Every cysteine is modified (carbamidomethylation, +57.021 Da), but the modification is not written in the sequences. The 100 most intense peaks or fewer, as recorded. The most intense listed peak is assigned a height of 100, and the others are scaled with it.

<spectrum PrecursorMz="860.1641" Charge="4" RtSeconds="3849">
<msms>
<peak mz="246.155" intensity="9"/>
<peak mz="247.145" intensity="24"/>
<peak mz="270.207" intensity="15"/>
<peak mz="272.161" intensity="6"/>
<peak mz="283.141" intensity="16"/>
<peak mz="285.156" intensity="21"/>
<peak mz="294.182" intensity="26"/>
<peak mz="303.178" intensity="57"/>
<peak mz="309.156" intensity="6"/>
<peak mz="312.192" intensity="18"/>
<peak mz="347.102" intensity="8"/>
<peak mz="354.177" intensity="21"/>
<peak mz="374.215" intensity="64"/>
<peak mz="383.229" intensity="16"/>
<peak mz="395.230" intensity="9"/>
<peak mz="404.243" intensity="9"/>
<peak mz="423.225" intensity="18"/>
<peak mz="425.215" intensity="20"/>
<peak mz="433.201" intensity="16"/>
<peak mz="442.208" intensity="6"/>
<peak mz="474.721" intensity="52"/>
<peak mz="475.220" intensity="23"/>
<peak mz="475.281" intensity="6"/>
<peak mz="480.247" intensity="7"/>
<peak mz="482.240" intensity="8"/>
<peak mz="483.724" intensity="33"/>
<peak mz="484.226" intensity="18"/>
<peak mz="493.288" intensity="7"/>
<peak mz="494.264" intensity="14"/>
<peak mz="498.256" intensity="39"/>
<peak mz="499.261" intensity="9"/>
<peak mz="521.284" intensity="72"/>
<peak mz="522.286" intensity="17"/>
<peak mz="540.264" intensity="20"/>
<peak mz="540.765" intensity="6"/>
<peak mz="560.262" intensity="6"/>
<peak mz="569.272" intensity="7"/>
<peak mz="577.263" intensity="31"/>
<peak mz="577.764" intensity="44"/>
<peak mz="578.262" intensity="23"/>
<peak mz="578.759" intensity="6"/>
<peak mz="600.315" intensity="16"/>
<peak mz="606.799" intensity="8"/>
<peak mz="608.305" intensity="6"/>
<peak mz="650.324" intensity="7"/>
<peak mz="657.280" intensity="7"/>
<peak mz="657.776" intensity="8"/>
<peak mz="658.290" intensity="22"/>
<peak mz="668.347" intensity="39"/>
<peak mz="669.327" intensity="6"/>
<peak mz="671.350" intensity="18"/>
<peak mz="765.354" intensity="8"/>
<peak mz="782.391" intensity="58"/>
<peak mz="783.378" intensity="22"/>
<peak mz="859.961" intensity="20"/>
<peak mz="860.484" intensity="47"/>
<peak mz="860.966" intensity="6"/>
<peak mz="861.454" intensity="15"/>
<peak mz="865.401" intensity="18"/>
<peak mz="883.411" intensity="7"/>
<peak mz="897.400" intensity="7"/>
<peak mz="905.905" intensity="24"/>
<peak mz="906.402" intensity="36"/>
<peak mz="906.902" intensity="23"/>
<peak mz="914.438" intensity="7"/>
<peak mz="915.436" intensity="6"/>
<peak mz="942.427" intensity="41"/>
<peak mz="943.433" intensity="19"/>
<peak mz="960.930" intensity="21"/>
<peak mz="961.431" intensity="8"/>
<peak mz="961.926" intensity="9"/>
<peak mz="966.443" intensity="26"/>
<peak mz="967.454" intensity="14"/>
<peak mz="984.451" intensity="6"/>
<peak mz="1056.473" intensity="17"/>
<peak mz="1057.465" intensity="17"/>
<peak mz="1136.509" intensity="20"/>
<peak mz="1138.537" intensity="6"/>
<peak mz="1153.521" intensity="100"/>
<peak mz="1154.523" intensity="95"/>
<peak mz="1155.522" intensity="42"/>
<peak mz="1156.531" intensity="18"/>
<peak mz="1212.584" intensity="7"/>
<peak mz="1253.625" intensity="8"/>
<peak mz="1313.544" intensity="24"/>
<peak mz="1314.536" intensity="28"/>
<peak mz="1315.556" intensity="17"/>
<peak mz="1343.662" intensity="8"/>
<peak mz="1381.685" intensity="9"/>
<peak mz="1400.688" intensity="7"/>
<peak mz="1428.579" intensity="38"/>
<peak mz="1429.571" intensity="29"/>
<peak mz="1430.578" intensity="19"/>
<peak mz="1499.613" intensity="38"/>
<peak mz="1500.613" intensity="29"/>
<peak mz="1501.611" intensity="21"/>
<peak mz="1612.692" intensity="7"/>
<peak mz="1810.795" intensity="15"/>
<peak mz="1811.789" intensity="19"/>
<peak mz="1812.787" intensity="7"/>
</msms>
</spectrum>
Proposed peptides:
* FVPQGAAGWNTTLGVQPTIADCPNCNFFAGAR - strong
Mods: only the fixed ones; Molecular formula: C152H225N43O45S2; Theoretical neutral mass: 3436.6081 Da; Matched intensity: 70%; Organism: Myxococcus xanthus; Neutral mass: 3436.627 Da; Residues whose order the peaks leave open: F1-V2, P3-A6, G8-W9, N10-L13, V15-Q16, P17-T18, A31-R32
Assignments:
1153.52  y10
1154.52  y10 isotope
521.28  y5
374.22  y4
782.39  y7
303.18  y3
1155.52  y10 2nd isotope
942.43  y8
498.26  internal PTIAD
668.35  y6
1428.58  y12
1499.61  y13
906.40  y16++ isotope
577.26  y10++
1500.61  y13 isotope
1429.57  y12 isotope
1314.54  y11 isotope
294.18  internal PTI-H2O
1313.54  y11
905.91  y16++
247.15  b2
906.90  y16++ 2nd isotope
658.29  internal PTIADC
285.16  internal GVQ
1501.61  y13 2nd isotope
960.93  y17-H2O++
354.18  internal PQGA
425.22  internal PQGAA
1136.51  y10-NH3
1430.58  y12 2nd isotope
943.43  y8 isotope
1811.79  y16 isotope
671.35  b7
1156.53  y10 3rd isotope
312.19  internal PTI
522.29  y5 isotope
1056.47  y9
283.14  internal PQG
600.32  b6
383.23  internal PTIA
1810.80  y16
499.26  internal PTIAD isotope
961.93  y17-H2O++ 2nd isotope
246.16  y2
961.43  y17-H2O++ isotope
347.10  internal ADC
1343.66  b13
657.78  y11++ isotope
765.35  y7-NH3
914.44  b9
1612.69  y14
657.28  y11++
1812.79  y16 2nd isotope
1212.58  b12-H2O
1400.69  b14
897.40  y16-NH3++
272.16  internal TLG
915.44  b9 isotope

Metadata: The sample derives from Myxococcus xanthus DK 1622. Experimental condition: strain: DK1622 derivative. Proteins were subjected to digestion with trypsin. Run on Q Exactive.